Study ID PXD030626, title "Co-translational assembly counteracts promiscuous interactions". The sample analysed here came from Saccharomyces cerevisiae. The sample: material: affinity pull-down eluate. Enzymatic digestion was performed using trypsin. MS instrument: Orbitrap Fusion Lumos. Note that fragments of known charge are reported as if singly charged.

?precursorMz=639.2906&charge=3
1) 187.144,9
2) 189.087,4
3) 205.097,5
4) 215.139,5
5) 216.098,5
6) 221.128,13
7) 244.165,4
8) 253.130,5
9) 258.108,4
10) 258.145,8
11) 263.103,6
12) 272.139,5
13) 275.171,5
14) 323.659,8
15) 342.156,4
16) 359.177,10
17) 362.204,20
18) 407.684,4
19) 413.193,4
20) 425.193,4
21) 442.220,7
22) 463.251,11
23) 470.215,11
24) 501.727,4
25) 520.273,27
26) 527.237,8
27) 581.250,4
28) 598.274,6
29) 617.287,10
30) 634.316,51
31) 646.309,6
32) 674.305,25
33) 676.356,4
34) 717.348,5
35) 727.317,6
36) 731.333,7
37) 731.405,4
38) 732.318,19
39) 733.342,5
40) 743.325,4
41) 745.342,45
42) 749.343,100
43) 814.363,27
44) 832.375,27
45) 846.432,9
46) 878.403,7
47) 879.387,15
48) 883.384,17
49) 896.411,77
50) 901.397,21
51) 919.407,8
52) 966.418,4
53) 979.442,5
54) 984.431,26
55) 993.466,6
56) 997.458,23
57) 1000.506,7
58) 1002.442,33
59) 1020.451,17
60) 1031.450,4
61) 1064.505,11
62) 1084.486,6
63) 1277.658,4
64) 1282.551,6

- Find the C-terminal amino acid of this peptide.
  Lysine (K).

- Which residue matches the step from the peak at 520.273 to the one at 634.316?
  Taking the difference yields 114.043, in agreement with asparagine (N), residue mass 114.043.

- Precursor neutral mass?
  1914.850 Da = 3 × (m/z − 1.00728).

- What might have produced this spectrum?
  GFQHGFASSTFDNGTSQK, 99%

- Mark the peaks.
  y2 (275.171), y3 (362.204), y4 (463.251), y5 (520.273), y6 (634.316), y7 (749.343), y8 (896.411), y9 (997.458), y10 (1084.486), b2 (205.097), b4 (470.215), b5 (527.237), b6 (674.305), b7 (745.342), b8 (832.375), b9 (919.407), b10 (1020.451), b12 (1282.551), b14^2 (727.317), y2-17 (258.145), y6-17 (617.287), y7-18 (731.333), y7-17 (732.318), y8-18 (878.403), y8-17 (879.387), y9-18 (979.442), b8-18 (814.363), b8-18^2 (407.684), b9-18 (901.397), b10-18 (1002.442), b10-18^2 (501.727), a4 (442.220), a6 (646.309), a7 (717.348), int(ST) (189.087), int(SQ) (216.098), int(FD) (263.103), int(HGF) (342.156), int(FQH) (413.193)

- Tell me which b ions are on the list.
  b2, b4, b5, b6, b7, b8, b9, b10, b12 and b14.